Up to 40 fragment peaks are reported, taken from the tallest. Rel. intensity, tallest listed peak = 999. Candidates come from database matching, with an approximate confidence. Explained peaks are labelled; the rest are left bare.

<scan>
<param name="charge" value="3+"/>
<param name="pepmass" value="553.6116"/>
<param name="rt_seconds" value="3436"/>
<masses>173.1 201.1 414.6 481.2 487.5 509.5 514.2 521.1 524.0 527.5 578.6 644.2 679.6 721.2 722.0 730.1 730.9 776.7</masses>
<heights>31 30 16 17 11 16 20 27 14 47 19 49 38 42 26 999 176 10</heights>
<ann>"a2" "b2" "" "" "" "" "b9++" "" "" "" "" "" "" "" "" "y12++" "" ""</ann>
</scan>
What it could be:
1. EAAQSRRQVEEAER 90%
Chemical formula: C65H111N25O26
Calculated mass: 1657.8132 Da
Mass error: -0.1 ppm
Explained intensity: 68%
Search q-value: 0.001
Protein match: Plectin (PLEC, Q15149)
Observed mass: 1657.813 Da
Order not fixed by the main ion series: E1-A2, A3-V9, E10-R14

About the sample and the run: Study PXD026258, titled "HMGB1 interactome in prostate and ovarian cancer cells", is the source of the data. The sample originates from Homo sapiens. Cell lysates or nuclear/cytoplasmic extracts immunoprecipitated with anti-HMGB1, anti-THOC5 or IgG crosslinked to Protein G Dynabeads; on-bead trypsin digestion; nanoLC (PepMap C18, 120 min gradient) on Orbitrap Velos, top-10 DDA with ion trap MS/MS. Conditions of this sample: material: cancer cells. The proteins had been digested by trypsin. MS2 spectra: CID, acquired on LTQ Orbitrap Velos. Fragments were measured at unit resolution, so match them within 0.5 m/z.